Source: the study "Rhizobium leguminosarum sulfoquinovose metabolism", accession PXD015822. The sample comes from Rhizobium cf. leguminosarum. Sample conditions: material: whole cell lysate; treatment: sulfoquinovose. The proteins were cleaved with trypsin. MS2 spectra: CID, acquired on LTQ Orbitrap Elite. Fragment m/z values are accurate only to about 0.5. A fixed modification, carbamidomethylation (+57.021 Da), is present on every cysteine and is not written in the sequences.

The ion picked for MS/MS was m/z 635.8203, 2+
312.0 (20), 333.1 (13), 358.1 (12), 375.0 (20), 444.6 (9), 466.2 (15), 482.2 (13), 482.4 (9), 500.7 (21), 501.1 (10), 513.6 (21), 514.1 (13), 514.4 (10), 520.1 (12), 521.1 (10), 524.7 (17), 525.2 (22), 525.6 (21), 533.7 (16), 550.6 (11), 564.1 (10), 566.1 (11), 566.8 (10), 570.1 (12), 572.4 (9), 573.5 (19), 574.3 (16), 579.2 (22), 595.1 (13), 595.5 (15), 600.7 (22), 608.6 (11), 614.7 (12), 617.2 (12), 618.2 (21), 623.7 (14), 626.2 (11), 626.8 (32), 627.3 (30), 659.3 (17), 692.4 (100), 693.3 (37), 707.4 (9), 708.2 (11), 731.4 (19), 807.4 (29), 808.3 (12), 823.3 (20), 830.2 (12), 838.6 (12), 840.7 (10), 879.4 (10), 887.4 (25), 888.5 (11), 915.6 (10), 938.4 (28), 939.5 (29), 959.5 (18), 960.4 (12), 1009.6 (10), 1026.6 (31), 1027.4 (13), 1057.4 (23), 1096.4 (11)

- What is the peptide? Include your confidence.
  GFQMDPLGIHR
P(correct): 0.99

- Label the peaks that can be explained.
  692.4 y6, 693.3 y6 13C, 626.8 parent-H2O 2+, 807.4 y7, 938.4 y8, 579.2 b5, 312.0 y2, 533.7 y9 2+, 595.5 y5, 482.2 y4, 333.1 b3, 808.3 y7 13C, 1096.4 b10